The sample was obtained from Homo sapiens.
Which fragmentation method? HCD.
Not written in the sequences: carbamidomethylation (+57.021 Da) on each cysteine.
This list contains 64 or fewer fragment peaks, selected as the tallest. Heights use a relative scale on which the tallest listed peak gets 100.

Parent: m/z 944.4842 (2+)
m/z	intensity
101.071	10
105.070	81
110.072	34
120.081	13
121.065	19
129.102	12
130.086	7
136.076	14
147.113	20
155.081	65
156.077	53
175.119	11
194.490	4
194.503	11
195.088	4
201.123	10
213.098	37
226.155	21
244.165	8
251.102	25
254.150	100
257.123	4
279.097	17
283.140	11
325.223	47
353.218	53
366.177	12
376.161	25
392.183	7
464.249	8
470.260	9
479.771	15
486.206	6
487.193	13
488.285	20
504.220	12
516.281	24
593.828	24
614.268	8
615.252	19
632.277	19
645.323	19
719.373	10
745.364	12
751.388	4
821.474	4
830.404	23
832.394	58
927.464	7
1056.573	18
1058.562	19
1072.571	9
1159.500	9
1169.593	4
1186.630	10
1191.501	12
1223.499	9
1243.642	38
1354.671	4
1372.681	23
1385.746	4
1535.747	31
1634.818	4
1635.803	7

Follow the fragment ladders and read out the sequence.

The precursor sits at m/z 944.4842 with charge 2+, so the neutral mass is 1886.954 Da.

Reading from the C-terminal end, the y series starts at water plus a proton (19.018):
y1 156.077: +137.059 = H
y2 213.098: +57.021 = G
y3 376.161: +163.063 = Y
y4 504.220: +128.059 = Q
y5 632.277: +128.057 = Q
y6 745.364: +113.087 = L/I
y7 832.394: +87.030 = S
y9 1058.562: +226.168 = a gap consistent with L/I + L/I
y10 1186.630: +128.068 = Q
y11 1243.642: +57.012 = G
y12 1372.681: +129.039 = E
y13 1535.747: +163.066 = Y
y14 1634.818: +99.071 = V
From the last y ion up to MH+: 253.14 = a gap consistent with P + R

b ions read from the N-terminal end; the starting point is a proton (1.007):
b2 155.081: +154.074 = a gap consistent with G + P
b3 254.150: +99.069 = V
b4 353.218: +99.068 = V
b5 516.281: +163.063 = Y
b6 645.323: +129.042 = E
b8 830.404: +185.081 = a gap consistent with A + N, or G + Q
b10 1056.573: +226.169 = a gap consistent with L/I + L/I

These singly charged ions give only part of the sequence: (154.074 Da)VVYEGQ(226.169 Da)SLQQYGH. L stands for leucine or isoleucine, which have the same mass.

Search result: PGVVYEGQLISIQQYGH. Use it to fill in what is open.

Gap 154.074 -> PG (154.074)
Gap 226.169 -> LI (226.168)
Calculated mass 1886.953 Da; observed 1886.954 Da.

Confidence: firm
Peak annotations: 254.150 [b3] | 155.081 [b2] | 832.394 [y7] | 353.218 [b4] | 156.077 [y1] | 325.223 [a4] | 1243.642 [y11] | 213.098 [y2] | 110.072 [Imm-H] | 1535.747 [y13] | 376.161 [y3] | 516.281 [b5] | 830.404 [b8] | 1372.681 [y12] | 226.155 [a3] | 488.285 [a5] | 632.277 [y5] | 1058.562 [y9] | 645.323 [b6] | 615.252 [y5-NH3] | 1056.573 [b10] | 136.076 [Imm-Y] | 487.193 [y4-NH3] | 504.220 [y4] | 745.364 [y6] | 201.123 [int IS] | 1186.630 [y10] | 101.071 [Imm-Q] | 927.464 [y8-H2O] | 392.183 [int VYE] | 486.206 [y4-H2O] | 195.088 [y2-H2O] | 1354.671 [y12-H2O] | 257.123 [int QQ] | 1169.593 [y10-NH3] | 1634.818 [y14]